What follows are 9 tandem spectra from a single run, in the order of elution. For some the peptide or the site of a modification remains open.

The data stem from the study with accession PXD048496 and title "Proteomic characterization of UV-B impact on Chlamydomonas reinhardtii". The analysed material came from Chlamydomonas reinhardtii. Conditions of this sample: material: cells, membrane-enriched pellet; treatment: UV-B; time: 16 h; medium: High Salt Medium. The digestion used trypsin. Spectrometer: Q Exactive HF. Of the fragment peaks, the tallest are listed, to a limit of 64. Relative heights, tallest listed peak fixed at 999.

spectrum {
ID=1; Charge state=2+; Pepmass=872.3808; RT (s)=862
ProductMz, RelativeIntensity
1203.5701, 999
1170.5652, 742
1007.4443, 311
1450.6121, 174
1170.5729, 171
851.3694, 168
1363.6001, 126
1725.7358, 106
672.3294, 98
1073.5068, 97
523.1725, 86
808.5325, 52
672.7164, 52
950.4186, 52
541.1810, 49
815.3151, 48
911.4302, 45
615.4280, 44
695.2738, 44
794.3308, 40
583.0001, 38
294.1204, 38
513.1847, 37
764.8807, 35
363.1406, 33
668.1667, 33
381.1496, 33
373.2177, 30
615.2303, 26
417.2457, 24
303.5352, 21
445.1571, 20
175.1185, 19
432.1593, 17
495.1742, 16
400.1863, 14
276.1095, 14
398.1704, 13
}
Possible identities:
- [Formyl]-HGASC[Carbamidomethyl]PVGVGVSC[Carbamidomethyl]SADR | 85%
Formula: C68H110N24O26S2
Calculated mass: 1742.7465 Da
Mass error: +0.3 ppm
Share of listed intensity explained: 52%
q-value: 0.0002
Protein: fumarate hydratase (CHLRE_06g254400v5, A8HYA9)
Fragment ions: 175.12 (y(1)), 695.27 (y(6)), 851.37 (y(8)), 1007.44 (y(10)), 1203.57 (y(12)), 1363.60 (y(13)), 294.12 (b(3)), 381.15 (b(4)), 541.18 (b(5)), 794.33 (b(8)), 950.42 (b(10)), 276.11 (b(3)-H2O), 363.14 (b(4)-H2O), 523.17 (b(5)-H2O), 513.18 (a(5))

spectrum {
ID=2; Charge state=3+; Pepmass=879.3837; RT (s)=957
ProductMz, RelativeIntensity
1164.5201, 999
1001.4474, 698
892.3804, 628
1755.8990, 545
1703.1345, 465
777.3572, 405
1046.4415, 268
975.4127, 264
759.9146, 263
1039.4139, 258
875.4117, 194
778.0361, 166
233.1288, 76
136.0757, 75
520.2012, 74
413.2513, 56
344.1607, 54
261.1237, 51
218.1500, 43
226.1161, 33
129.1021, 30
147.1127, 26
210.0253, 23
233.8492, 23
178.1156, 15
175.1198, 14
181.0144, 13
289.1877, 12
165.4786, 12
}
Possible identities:
- NKGINTEEDYPYTAM[Oxidation]DGQC[Carbamidomethyl]DVAK picked at isotope +1 | 90%
Formula: C109H167N29O43S2
Calculated mass: 2634.1214 Da
Share of listed intensity explained: 58%
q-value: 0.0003
Protein: Uncharacterized protein (CHLRE_09g407700v5, A0A2K3DFE4)
Fragment ions: 147.11 (y(1)), 218.15 (y(2)), 777.36 (y(7)), 892.38 (y(8)), 1039.41 (y(9)), 413.25 (b(4)), 1001.45 (b(9)), 1164.52 (b(10)), 129.10 (y(1)-H2O), 226.12 (b(2)-NH3), 233.13 (internal YP-CO), 261.12 (internal YP), 136.08 (imm. Y)

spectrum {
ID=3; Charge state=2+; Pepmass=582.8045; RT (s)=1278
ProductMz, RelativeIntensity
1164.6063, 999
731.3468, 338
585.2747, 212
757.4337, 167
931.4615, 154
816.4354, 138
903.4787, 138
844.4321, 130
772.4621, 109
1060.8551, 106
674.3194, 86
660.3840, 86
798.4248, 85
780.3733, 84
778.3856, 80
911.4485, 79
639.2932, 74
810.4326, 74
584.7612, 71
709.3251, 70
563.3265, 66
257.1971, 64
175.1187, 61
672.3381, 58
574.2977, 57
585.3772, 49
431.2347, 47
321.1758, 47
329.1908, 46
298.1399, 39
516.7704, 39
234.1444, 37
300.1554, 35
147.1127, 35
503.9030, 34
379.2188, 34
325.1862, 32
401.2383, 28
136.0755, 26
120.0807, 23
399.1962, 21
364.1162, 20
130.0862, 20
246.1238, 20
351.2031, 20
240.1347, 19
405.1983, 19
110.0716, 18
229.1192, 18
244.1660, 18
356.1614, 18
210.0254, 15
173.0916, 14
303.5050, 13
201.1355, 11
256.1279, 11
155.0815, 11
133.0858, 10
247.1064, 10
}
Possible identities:
- [Formyl]-VRDFQGISSK | 75%
Fragment ions: 147.11 (y(1)), 234.14 (y(2)), 321.18 (y(3)), 399.20 (b(3)), 674.32 (b(5)), 731.35 (b(6)), 844.43 (b(7)), 931.46 (b(8)), 130.09 (y(1)-NH3), 816.44 (a(7)), 1164.61 (p), 120.08 (imm. F)

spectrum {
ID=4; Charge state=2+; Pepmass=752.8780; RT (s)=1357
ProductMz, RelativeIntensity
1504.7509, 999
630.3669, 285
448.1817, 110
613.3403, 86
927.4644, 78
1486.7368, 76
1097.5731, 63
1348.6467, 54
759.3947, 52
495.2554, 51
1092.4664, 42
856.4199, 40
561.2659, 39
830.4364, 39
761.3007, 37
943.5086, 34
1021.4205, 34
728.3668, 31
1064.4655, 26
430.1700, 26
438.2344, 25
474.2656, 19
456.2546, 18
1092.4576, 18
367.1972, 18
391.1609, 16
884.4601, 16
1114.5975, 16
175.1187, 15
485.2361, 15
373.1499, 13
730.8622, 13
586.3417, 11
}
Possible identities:
- [Formyl]-FSQGLAQDPTTRR | 40%
Fragment ions: 175.12 (y(1)), 630.37 (y(5)), 1114.60 (y(10)), 391.16 (b(3)), 448.18 (b(4)), 561.27 (b(5)), 613.34 (y(5)-NH3), 728.37 (y(6)-NH3), 856.42 (y(7)-NH3), 927.46 (y(8)-NH3), 1097.57 (y(10)-NH3), 373.15 (b(3)-H2O), 430.17 (b(4)-H2O), 1504.75 (p), 456.25 (internal PTTR)

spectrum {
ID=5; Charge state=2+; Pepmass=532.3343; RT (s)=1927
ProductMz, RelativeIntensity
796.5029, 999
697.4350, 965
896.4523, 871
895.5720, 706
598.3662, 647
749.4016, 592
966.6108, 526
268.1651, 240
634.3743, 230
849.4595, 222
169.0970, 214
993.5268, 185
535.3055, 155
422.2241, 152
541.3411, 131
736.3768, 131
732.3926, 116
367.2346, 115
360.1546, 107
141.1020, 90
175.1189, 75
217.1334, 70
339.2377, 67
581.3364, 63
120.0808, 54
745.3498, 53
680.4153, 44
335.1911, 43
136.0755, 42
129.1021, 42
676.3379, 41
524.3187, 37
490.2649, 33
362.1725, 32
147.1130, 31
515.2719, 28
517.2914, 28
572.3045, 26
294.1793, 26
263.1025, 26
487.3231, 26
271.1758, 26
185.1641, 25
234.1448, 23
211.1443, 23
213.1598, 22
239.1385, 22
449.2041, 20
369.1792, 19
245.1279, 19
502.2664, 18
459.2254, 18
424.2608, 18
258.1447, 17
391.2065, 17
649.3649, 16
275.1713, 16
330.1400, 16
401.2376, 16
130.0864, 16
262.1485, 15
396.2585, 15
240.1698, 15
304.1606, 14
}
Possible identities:
- PAVVVGPGVLR | 99%
Formula: C49H86N14O12
Calculated mass: 1062.6550 Da
Mass error: -0.9 ppm
Share of listed intensity explained: 57%
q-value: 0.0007
Fragment ions: 175.12 (y(1)), 541.34 (y(5)), 271.18 (y(5)^2), 598.37 (y(6)), 697.44 (y(7)), 796.50 (y(8)), 895.57 (y(9)), 966.61 (y(10)), 169.10 (b(2)), 268.17 (b(3)), 367.23 (b(4)), 524.32 (y(5)-NH3), 581.34 (y(6)-NH3), 141.10 (a(2)), 240.17 (a(3)), 339.24 (a(4)), 185.16 (internal VL-CO), 213.16 (internal VL)

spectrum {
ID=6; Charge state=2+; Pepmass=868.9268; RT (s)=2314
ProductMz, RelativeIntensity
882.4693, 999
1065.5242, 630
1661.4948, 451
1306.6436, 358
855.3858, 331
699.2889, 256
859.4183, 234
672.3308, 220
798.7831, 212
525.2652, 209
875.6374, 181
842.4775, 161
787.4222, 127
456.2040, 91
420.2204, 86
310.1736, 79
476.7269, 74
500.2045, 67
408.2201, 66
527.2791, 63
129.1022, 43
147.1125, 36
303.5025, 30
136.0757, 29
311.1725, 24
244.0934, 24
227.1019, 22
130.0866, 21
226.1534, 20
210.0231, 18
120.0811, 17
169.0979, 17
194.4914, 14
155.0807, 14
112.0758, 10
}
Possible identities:
- K[Formyl]PGSVDQDPIFSQYK | 30%
- KPGS[Formyl]VDQDPIFSQYK | 30%
- [Formyl]-KPGSVDQDPIFSQYK | 25%
The doubt is over which residue is modified.
Protein: Chlorophyll a-b binding protein, chloroplastic (LhcI-5, Q75VY6)
Fragment ions for the first candidate: 147.11 (y(1)), 310.17 (y(2)), 525.27 (y(4)), 672.33 (y(5)), 882.47 (y(7)), 311.17 (b(3)), 855.39 (b(8)), 476.73 (b(9)^2), 1065.52 (b(10)), 130.09 (y(1)-NH3), 420.22 (y(3)-H2O), 129.10 (a(1)), 226.15 (a(2)), 155.08 (internal PG), 244.09 (internal DQ), 120.08 (imm. F), 136.08 (imm. Y)

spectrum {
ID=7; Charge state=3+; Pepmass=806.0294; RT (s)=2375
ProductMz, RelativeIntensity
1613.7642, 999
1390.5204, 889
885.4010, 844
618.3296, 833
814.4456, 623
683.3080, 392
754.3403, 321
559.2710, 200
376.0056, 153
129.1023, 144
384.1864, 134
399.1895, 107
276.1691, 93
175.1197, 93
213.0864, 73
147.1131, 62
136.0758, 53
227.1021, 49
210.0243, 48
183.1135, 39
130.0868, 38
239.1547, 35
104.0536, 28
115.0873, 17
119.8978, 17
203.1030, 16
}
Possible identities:
- RAENPDAMMEDEPDPVPC[Carbamidomethyl]ITK picked at isotope +1 | 90%
Formula: C99H159N27O37S3
Calculated mass: 2414.0552 Da
Share of listed intensity explained: 54%
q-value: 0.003
Protein: Uncharacterized protein (CHLRE_06g269950v5, A8HW56)
Fragment ions: 147.11 (y(1)), 618.33 (y(5)), 814.45 (y(7)), 683.31 (b(6)), 754.34 (b(7)), 885.40 (b(8)), 129.10 (y(1)-H2O), 130.09 (y(1)-NH3), 213.09 (internal PD), 227.10 (internal EP), 104.05 (imm. M)

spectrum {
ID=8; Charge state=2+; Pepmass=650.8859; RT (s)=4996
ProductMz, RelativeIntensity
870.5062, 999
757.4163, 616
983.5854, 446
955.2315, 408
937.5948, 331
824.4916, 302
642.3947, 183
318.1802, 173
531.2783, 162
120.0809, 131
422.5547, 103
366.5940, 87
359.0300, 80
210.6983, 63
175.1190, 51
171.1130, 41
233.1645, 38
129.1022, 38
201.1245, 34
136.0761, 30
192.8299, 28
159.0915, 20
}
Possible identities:
- GLFIIS[Formyl]PTGVLR | 90%
Formula: C61H101N15O16
Calculated mass: 1299.7551 Da
Mass error: +1.7 ppm
Share of listed intensity explained: 60%
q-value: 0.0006
Protein: Peroxiredoxin (CHLRE_02g114600v5, A8I2V3)
Fragment ions: 175.12 (y(1)), 642.39 (y(6)), 757.42 (y(7)), 870.51 (y(8)), 983.59 (y(9)), 171.11 (b(2)), 318.18 (b(3)), 120.08 (imm. F)

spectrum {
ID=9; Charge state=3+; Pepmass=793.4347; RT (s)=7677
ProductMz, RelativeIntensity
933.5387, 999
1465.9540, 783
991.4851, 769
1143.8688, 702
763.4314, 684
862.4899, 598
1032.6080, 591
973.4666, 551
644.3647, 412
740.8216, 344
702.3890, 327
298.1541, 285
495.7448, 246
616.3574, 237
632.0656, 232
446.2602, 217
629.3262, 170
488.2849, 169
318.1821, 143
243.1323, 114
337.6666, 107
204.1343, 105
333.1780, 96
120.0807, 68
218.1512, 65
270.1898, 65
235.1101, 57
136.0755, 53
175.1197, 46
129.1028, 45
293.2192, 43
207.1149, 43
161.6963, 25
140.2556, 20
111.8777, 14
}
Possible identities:
- YALDN[Deamidated]QTLALIEVAVFAVLEGK | 70%
- YALDNQ[Deamidated]TLALIEVAVFAVLEGK | 20%
Protein: Chlorophyll a-b binding protein, chloroplastic (CHLRE_12g508750v5, A8IKC8)
Fragment ions for the first candidate: 204.13 (y(2)), 333.18 (y(3)), 446.26 (y(4)), 616.36 (y(6)), 763.43 (y(7)), 862.49 (y(8)), 933.54 (y(9)), 1032.61 (y(10)), 235.11 (b(2)), 991.49 (b(9)), 129.10 (y(1)-H2O), 973.47 (b(9)-H2O), 207.11 (a(2)), 243.13 (internal IE), 318.18 (internal AVF), 120.08 (imm. F), 136.08 (imm. Y)